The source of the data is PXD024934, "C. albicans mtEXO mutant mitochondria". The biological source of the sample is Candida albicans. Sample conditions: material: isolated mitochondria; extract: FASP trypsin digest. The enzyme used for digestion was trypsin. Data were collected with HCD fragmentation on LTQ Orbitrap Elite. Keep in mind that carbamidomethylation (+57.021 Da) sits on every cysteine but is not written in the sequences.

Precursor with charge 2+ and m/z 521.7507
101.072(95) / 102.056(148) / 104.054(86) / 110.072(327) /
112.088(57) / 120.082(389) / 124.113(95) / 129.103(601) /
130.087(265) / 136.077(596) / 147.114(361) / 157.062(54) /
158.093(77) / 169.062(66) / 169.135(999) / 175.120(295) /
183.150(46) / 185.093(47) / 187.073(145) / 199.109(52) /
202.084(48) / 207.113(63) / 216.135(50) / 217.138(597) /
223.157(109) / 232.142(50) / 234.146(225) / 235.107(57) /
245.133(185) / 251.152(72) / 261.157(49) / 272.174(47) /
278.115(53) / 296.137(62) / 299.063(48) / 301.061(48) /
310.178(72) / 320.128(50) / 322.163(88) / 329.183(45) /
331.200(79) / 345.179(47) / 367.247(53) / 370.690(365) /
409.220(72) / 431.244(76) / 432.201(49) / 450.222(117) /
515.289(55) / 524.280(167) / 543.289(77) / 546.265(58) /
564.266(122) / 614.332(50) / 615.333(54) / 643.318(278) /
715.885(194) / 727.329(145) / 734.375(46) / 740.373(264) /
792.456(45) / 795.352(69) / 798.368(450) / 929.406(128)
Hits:
#1 LMAYNSESK, 0.99
Mods: none | Formula: C44H71N11O16S | Mass error: +6.5 ppm | Intensity explained: 42% | Backbone bonds with an ion: 7 of 8 | Protein match: ATP-binding cassette transporter (YOR1, A0A1D8PIM2) | Location: 768-776 | Order not fixed by the main ion series: S6-E7
Annotated peaks: 102.056 [imm E], 104.054 [imm M], 129.103 [y1-H2O], 130.087 [y1-NH3], 136.077 [imm Y], 147.114 [y1], 216.135 [y2-H2O], 217.138 [a2], 234.146 [y2], 245.133 [b2], 345.179 [y3-H2O], 450.222 [y4], 564.266 [y5], 727.329 [y6], 798.368 [y7], 929.406 [y8]